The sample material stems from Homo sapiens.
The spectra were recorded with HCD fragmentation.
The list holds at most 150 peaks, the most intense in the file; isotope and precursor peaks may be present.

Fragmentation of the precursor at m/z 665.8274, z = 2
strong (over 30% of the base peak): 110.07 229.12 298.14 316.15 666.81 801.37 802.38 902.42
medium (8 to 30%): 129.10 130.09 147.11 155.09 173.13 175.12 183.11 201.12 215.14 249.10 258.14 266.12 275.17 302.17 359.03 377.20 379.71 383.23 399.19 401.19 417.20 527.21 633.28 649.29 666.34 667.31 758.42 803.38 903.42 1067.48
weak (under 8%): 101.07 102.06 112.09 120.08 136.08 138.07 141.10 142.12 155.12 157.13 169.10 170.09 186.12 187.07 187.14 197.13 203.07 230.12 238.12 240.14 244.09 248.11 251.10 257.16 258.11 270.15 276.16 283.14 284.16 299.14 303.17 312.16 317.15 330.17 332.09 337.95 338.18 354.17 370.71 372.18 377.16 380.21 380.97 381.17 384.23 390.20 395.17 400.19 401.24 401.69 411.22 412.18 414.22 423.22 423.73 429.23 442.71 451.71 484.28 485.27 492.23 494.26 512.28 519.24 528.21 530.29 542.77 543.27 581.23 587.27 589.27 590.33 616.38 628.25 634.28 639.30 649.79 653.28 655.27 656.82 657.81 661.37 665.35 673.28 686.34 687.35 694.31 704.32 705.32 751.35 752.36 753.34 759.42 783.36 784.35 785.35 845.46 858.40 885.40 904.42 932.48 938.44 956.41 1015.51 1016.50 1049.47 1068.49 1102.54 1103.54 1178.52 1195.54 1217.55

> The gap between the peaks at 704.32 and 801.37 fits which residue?
Measured gap 97.05 versus residue mass 97.05: a match to proline (P).

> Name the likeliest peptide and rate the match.
LDSLTPANEDQK (99%)

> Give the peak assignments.
101.07: Q immonium; 102.06: E immonium; 129.10: y1-H2O; 130.09: y1-NH3; 141.10: int. PA-CO; 147.11: y1; 169.10: int. PA; 187.14: int. LT-CO; 197.13: int. LT-H2O; 201.12: a2; 203.07: int. DS; 215.14: int. LT; 229.12: b2; 230.12: b2 isotope; 244.09: int. NE; 257.16: y2-H2O; 258.14: y2-NH3; 270.15: int. TPA; 275.17: y2; 283.14: int. PAN; 284.16: int. SLT-H2O; 298.14: b3-H2O; 299.14: b3-H2O isotope; 302.17: int. SLT; 303.17: int. SLT isotope; 316.15: b3; 317.15: b3 isotope; 383.23: int. LTPA; 384.23: int. LTPA isotope; 390.20: y3; 401.19: y7²⁺; 401.24: a4; 401.69: y7²⁺ isotope; 411.22: b4-H2O; 412.18: int. PANE; 417.20: int. DSLT; 429.23: b4; 442.71: y8-H2O²⁺; 451.71: y8²⁺; 512.28: b5-H2O; 519.24: y4; 527.21: int. PANED; 528.21: int. PANED isotope; 530.29: b5; 542.77: y10-H2O²⁺; 543.27: y10-H2O²⁺ isotope; 633.28: y5; 634.28: y5 isotope; 655.27: int. PANEDQ; 656.82: prec-H2O²⁺; 704.32: y6; 705.32: y6 isotope; 783.36: y7-H2O; 784.35: y7-NH3; 785.35: y7-NH3 isotope; 801.37: y7; 802.38: y7 isotope; 803.38: y7 2nd isotope; 885.40: y8-NH3; 902.42: y8; 903.42: y8 isotope; 904.42: y8 2nd isotope; 1015.51: y9; 1102.54: y10; 1103.54: y10 isotope

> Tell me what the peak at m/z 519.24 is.
m/z 519.24 = y4; the last 4 residues (EDQK), charge 1+.